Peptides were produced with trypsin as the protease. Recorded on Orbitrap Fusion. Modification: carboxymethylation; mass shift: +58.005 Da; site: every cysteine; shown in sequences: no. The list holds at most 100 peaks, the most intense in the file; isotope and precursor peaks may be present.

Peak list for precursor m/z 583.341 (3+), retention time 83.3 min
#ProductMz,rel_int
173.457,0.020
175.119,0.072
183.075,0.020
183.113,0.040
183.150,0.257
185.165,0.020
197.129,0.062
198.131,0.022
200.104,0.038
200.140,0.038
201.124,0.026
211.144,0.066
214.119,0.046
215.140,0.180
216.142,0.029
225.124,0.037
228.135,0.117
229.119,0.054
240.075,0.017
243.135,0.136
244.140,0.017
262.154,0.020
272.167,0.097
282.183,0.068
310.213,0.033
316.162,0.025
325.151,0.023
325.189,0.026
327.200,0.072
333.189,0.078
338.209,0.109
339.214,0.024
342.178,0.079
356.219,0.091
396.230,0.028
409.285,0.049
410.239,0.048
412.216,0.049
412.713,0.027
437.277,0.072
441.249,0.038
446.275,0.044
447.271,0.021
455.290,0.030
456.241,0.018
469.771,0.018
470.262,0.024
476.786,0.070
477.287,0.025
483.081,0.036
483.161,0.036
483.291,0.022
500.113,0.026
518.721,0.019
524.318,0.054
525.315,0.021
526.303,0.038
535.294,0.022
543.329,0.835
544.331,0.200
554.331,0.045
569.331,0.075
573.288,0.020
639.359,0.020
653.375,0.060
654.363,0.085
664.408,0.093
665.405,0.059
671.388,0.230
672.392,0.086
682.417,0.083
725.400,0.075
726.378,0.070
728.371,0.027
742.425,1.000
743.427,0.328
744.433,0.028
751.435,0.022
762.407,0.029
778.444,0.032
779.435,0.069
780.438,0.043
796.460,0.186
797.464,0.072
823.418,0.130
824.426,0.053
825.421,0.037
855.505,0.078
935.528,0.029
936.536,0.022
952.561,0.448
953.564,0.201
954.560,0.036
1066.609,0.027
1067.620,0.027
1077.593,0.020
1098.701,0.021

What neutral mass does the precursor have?
1747.001 Da, i.e. (m/z − 1.00728) × 3.

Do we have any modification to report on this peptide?
No reportable modification.

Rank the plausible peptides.
ELLVNLNPIAQPLASR
Reliability: firm
Competing matches: n/a

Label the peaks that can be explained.
175.119 (y1); 183.150 (int PI-CO); 200.104 (int AQ); 200.140 (int NL-CO); 211.144 (int PI); 214.119 (int VN); 215.140 (a2); 216.142 (a2 M+1); 225.124 (b2-H2O); 228.135 (int NL); 243.135 (b2); 244.140 (y2-H2O); 262.154 (y2); 272.167 (y5(2+)); 282.183 (int PIA); 316.162 (y3-NH3); 325.189 (int LNP); 333.189 (y3); 338.209 (b3-H2O); 339.214 (b3-H2O M+1); 342.178 (int NLN); 356.219 (b3); 410.239 (int PIAQ); 437.277 (b4-H2O); 441.249 (int VNLN); 446.275 (y4); 455.290 (b4); 476.786 (y9(2+)); 477.287 (y9(2+) M+1); 525.315 (y5-H2O); 526.303 (y5-NH3); 543.329 (y5); 544.331 (y5 M+1); 569.331 (b5); 653.375 (y6-H2O); 654.363 (y6-NH3); 664.408 (b6-H2O); 665.405 (b6-H2O M+1); 671.388 (y6); 672.392 (y6 M+1); 682.417 (b6); 725.400 (y7-NH3); 742.425 (y7); 743.427 (y7 M+1); 744.433 (y7 M+2); 778.444 (b7-H2O); 779.435 (b7-NH3); 780.438 (b7-NH3 M+1); 796.460 (b7); 797.464 (b7 M+1); 855.505 (y8); 935.528 (y9-NH3); 936.536 (y9-NH3 M+1); 952.561 (y9); 953.564 (y9 M+1); 954.560 (y9 M+2); 1066.609 (y10); 1067.620 (y10 M+1)

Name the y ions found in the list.
y1, y2, y3, y4, y5, y6, y7, y8, y9 and y10.

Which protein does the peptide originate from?
H/ACA ribonucleoprotein complex subunit 2 (Nhp2, Q9CRB2), residues 26 to 41.